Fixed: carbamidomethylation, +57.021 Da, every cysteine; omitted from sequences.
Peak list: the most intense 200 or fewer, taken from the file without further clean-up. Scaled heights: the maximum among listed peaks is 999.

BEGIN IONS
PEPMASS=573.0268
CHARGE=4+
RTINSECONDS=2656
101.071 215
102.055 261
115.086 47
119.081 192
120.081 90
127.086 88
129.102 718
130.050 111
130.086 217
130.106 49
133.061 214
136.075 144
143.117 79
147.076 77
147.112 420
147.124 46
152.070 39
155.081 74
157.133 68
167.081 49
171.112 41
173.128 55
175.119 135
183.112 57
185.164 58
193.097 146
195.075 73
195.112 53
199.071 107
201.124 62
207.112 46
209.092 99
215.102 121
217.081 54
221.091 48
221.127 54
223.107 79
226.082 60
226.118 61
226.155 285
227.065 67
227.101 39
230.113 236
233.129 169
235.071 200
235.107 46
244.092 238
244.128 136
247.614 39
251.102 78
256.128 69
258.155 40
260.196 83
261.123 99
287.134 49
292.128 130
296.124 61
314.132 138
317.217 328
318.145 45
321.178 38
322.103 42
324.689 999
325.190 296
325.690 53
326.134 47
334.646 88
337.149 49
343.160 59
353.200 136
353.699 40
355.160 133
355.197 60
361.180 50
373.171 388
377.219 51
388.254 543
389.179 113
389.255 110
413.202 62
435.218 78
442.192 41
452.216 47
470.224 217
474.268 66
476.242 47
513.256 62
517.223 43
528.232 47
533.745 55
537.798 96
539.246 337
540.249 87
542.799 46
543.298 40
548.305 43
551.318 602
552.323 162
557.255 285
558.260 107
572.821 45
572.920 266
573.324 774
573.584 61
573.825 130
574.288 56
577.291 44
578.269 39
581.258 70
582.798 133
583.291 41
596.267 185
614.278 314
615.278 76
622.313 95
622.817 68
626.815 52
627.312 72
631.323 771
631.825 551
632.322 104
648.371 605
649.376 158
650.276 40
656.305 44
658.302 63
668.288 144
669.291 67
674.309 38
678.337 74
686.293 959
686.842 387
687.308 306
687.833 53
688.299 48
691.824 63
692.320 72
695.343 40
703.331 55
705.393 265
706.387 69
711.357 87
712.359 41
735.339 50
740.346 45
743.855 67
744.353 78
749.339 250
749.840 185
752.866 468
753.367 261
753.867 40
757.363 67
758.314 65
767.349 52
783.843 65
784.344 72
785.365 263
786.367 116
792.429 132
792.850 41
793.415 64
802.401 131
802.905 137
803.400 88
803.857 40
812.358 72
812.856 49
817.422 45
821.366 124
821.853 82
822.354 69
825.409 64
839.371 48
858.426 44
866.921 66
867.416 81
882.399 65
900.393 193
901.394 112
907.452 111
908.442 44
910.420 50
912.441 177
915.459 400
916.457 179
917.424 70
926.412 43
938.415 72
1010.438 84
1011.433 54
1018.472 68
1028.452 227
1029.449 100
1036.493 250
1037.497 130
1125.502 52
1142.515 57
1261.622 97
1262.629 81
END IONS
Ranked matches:
1. KDEPSEVDQPKEDSGPYAGLK	0.99
Chemical formula: C98H153N25O38
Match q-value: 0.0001
Protein's organism: Marchantia polymorpha
Precursor neutral mass: 2288.078 Da
Residues whose order the peaks leave open: K1-D2
Assignments:
ion	m/z
y_6 2+	324.69
b_6	686.29
y_12 2+	631.32
y_1-H2O	129.10
y_6	648.37
y_5	551.32
y_12 2+ isotope	631.83
y_4	388.25
y_14 2+	752.87
y_1	147.11
b_3	373.17
y_13-NH3 2+	686.84
b_5-H2O	539.25
y_3	317.22
int(PKEDSG)	614.28
y_6 2+ isotope	325.19
b_5	557.26
int(PK)	226.16
y_7	705.39
b_7	785.37
y_14 2+ isotope	753.37
Imm-E	102.06
b_13 2+	749.34
y_10	1036.49
int(DQ)	244.09
b_9	1028.45
b_4	470.22
y_1-NH3	130.09
Imm-Q	101.07
b_8	900.39
b_13 2+ isotope	749.84
int(PY-CO)	233.13
y_5 isotope	552.32
y_6 isotope	649.38
b_6-H2O	668.29
Imm-Y	136.08
int(EPS)	314.13
y_15 2+ isotope	802.91
b_2	244.13
y_7 2+	353.20
y_11 2+	582.80
b_3-H2O	355.16
y_8	792.43
y_15 2+	802.40
y_10 isotope	1037.50
int(YAG)	292.13
b_15 2+	821.37
int(VD)	215.10
b_7 isotope	786.37
int(GPYA)	389.18
b_8 isotope	901.39
y_9	907.45
y_4 isotope	389.26
int(SE-H2O)	199.07
b_5 isotope	558.26
y_12 2+ 2nd isotope	632.32
b_9 isotope	1029.45
int(PY)	261.12
y_12-H2O 2+	622.31
b_6-H2O 2+	334.65
int(GP-CO)	127.09
y_15 2+ 2nd isotope	803.40
b_5-H2O isotope	540.25
b_9-H2O	1010.44
y_2	260.20
y_16 2+ isotope	867.42
int(GL-CO)	143.12
y_14-NH3 2+	744.35
int(PKEDSG) isotope	615.28
int(GP)	155.08
b_15-H2O 2+	812.36
b_14-NH3 2+	784.34
b_12 2+ isotope	692.32
y_12-H2O 2+ isotope	622.82
y_14-H2O 2+	743.86
b_6-H2O isotope	669.29
y_16 2+	866.92
b_14-H2O 2+	783.84
b_12 2+	691.82
b_18 3+	658.30
int(PSEV)	413.20
int(EPS-H2O)	296.12
b_2-H2O	226.12
int(PKE)	355.20
int(VDQ)	343.16
b_9-H2O isotope	1011.43
int(SE)	217.08
y_6 2+ 2nd isotope	325.69
b_10	1125.50
b_7-H2O	767.35
b_15-H2O 2+ isotope	812.86
y_1-H2O isotope	130.11
b_4-H2O	452.22
int(PSEVD)	528.23
int(YA-CO)	207.11
int(YA)	235.11
int(GPY)	318.15
int(GL)	171.11
b_14 2+	792.85
y_7 2+ isotope	353.70
y_14 2+ 2nd isotope	753.87
b_2-NH3	227.10

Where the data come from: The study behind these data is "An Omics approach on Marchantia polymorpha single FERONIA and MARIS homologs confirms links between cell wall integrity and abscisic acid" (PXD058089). The analysed material came from Marchantia polymorpha. The sample: run type: fraction series; material: thallus with rhizoids; pooled conditions: Tak-1, Tak-2, Mpfer-1, Mpmri-1; extract: strong cation exchange fractionation; fraction: SCX fraction 6. Cleavage enzyme: trypsin. Which instrument and fragmentation? Q Exactive Plus and HCD.